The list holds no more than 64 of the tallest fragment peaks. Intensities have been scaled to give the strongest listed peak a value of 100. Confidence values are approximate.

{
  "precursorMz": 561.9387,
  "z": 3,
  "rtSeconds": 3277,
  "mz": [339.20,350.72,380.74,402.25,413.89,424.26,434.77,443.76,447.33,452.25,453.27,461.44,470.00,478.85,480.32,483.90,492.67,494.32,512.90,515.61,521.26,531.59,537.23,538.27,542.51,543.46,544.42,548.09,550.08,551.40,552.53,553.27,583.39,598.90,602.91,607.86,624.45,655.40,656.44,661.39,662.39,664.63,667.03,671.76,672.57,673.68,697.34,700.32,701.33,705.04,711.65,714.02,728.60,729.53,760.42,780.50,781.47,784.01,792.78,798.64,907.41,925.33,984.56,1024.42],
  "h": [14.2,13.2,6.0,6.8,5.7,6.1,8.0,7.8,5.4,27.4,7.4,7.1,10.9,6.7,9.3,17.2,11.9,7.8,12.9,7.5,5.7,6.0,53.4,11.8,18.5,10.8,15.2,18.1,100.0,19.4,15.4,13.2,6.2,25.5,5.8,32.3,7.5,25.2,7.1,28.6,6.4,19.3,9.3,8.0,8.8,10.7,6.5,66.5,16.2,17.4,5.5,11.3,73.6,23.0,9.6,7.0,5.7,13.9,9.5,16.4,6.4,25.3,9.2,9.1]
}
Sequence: EQVIINTWYGGEM(ox)K
Posterior probability: 0.99
Precursor error: -1.9 ppm | Share of listed intensity explained: 39% | Bonds covered: 9 of 13 | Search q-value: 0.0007 | Observed mass: 1682.794 Da | Order not fixed by the main ion series: E1-Q2, G11-K14
Fragment assignments: 339.20 = b3-H2O, 350.72 = y6 2+, 443.76 = y7 2+, 452.25 = b4-H2O, 480.32 = y4, 483.90 = b8-H2O 2+, 492.67 = b8 2+, 494.32 = y8 2+, 537.23 = y5, 538.27 = y5 isotope, 551.40 = y9 2+, 583.39 = b5, 602.91 = b10 2+, 607.86 = y10 2+, 664.63 = y11 2+, 697.34 = b6, 700.32 = y6, 701.33 = y6 isotope, 714.02 = y12 2+, 760.42 = b13-H2O 2+, 780.50 = b7-H2O, 798.64 = b7, 984.56 = b8

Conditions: Sample details: medium: YCFA medium. The proteins underwent trypsin digestion. The fragmentation method was CID. Low-resolution MS/MS; allow 0.5 m/z on fragment masses.